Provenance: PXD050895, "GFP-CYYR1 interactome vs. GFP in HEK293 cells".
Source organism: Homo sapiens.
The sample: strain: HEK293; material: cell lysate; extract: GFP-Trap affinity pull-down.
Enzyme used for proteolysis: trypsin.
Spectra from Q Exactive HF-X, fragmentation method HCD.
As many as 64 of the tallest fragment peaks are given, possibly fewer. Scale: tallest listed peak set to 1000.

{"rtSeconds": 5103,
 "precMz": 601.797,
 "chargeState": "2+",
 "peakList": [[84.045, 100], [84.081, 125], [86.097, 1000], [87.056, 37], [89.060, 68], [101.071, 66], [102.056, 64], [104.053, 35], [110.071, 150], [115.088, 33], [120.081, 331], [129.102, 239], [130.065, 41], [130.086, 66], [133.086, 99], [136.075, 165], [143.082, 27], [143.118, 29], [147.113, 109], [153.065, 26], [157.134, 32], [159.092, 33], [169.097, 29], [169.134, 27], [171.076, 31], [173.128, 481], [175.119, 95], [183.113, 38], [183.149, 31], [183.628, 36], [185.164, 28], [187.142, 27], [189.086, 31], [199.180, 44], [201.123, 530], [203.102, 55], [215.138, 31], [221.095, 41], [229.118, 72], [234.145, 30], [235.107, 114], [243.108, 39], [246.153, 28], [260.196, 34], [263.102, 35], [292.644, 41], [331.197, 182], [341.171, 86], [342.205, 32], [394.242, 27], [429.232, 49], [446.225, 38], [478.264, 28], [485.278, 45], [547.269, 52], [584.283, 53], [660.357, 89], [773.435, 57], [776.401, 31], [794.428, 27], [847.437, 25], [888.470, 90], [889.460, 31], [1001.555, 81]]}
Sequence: QNPFPPLSTVC - 0.90
Formula: C54H83N13O16S
Explained intensity: 29%
Cleavages seen: 4 of 10
Protein match: PCI domain-containing protein 2 (PCID2, Q5JVF3)
Neutral mass: 1201.579 Da
Assignments: immonium Q-NH3 84.045; immonium L/I 86.097; immonium N 87.056; a1+ 101.071; immonium F 120.081; y2+ 221.095; b2+ 243.108; b5+ 584.283; b7-H2O+ 776.401; b7+ 794.428